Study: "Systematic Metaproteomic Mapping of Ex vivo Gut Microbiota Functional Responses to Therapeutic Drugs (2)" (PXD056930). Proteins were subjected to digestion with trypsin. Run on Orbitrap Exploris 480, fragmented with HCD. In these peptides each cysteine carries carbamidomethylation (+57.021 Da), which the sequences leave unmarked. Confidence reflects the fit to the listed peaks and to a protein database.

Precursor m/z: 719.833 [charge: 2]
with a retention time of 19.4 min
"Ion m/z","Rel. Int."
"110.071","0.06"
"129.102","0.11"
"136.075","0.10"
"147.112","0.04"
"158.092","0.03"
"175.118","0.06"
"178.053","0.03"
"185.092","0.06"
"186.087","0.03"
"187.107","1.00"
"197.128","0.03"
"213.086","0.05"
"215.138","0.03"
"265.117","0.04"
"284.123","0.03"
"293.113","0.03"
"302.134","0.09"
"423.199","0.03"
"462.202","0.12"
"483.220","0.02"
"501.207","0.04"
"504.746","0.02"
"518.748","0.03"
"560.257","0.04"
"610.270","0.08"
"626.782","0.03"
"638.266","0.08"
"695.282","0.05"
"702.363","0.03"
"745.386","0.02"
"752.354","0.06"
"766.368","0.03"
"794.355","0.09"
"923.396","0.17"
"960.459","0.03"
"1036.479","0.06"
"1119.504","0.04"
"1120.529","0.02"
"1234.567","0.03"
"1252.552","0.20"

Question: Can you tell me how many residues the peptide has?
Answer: It contains 13 residues.

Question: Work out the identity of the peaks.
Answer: 187.107 (y2+ +PA), 302.134 (y3+ +D), 293.113 (b2+ +YE), 501.207 (b4+ +AH), 638.266 (b5+ +H), 695.282 (b6+ +G), 794.355 (b7+ +V), 923.396 (b8+ +E), 462.202 (b8++), 1036.479 (b9+ +I), 518.748 (b9++), 1252.552 (b11+ +TD), 626.782 (b11++), 284.123 (y3-H2O+), 560.257 (b10-H2O++), 265.117 (a2+), 610.270 (a5+), 185.092 (internal DP-CO), 197.128 (internal IT-H2O), 213.086 (internal DP), 215.138 (internal IT), 423.199 (internal HGVE), 110.071 (imm(H)), 136.075 (imm(Y))

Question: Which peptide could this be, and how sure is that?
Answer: YEAHHGVEITDPA
Conf.: very high, 99%

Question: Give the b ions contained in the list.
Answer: b2, b4, b5, b6, b7, b8, b9 and b11.

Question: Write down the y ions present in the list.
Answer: y2 and y3.

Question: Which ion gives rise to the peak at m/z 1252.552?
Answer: The peak at m/z 1252.552 is the ion b11+, which here means the first 11 residues (YEAHHGVEITD), charge 1+.